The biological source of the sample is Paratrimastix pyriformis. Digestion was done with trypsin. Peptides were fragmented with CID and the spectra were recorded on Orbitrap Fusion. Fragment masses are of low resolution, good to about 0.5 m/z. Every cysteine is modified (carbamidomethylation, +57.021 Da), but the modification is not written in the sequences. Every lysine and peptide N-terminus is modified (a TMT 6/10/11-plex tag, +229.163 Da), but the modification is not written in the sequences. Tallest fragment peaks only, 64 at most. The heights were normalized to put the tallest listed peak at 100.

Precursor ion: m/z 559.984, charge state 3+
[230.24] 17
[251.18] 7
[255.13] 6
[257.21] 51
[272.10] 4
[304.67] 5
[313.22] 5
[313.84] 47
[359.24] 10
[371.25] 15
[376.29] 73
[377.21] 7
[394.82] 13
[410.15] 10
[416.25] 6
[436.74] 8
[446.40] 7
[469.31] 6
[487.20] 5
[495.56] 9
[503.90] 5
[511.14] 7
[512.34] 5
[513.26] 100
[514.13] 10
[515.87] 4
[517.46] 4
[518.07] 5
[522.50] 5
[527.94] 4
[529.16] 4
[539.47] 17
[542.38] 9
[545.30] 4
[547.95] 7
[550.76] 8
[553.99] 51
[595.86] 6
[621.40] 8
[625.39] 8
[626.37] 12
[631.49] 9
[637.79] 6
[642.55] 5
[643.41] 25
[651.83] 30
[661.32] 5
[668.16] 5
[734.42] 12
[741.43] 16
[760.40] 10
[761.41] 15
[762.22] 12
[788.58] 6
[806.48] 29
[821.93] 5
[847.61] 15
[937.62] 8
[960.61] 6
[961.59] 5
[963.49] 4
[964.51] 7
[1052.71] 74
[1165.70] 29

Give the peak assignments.
257.21 = y2(2+), 359.24 = y1-NH3, 371.25 = y4(2+), 376.29 = y1, 377.21 = y1+i, 394.82 = b6-H2O(2+), 436.74 = y5(2+), 469.31 = b7(2+), 513.26 = y2, 514.13 = y2+i, 542.38 = b4, 553.99 = prec-H2O(3+), 625.39 = b5-H2O, 626.37 = y3, 643.41 = b5, 651.83 = b10(2+), 741.43 = y4, 806.48 = b6, 937.62 = b7, 1052.71 = b8, 1165.70 = b9

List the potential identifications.
- LAGATYMDIHK - 0.99

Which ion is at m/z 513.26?
m/z 513.26: y2, the last 2 residues (HK), charge 1+.

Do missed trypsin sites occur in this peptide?
None were missed.

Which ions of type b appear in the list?
b4, b5, b6, b7, b8, b9 and b10.

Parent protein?
Probable imidazolonepropionase (PAPYR_72, A0ABQ8UUS8), residues 105 to 115.